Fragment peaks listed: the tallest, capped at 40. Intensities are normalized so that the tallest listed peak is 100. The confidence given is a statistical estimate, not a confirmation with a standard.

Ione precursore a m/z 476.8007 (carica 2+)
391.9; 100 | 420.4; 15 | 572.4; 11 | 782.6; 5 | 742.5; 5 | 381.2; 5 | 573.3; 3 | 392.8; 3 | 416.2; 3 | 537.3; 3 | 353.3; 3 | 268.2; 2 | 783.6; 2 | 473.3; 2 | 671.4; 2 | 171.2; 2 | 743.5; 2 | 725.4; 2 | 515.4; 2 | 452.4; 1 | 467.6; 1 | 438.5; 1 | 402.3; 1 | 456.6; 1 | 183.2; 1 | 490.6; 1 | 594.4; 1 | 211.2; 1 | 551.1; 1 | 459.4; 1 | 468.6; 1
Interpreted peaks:
- 268.2: b(3)
- 353.3: a(4)
- 381.2: b(4)
- 391.9: y(8)²⁺
- 416.2: y(4)
- 420.4: b(5)-H2O
- 537.3: b(6)
- 572.4: y(6)
- 573.3: y(6) M+1
- 594.4: b(7)
- 782.6: y(8)
- 783.6: y(8) M+1
Best match: VAPLGVGALR
Confidence: confident, 99%
Modifications: none | Precursor mass error: +0.3 ppm | Share of listed intensity explained: 82% | Measured neutral mass: 951.587 Da | Residues the ladder does not order: V1-A2, G5-V6, A8-R10

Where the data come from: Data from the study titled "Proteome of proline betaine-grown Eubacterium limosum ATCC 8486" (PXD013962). Species: Eubacterium limosum. Conditions of this sample: strain: ATCC 8486; material: cells; medium: defined medium with 50 mM proline betaine; treatment: growth substrate proline betaine. Proteolysis: trypsin. Spectrometer: Orbitrap Fusion. The fragment scans are low resolution (about ±0.5 m/z).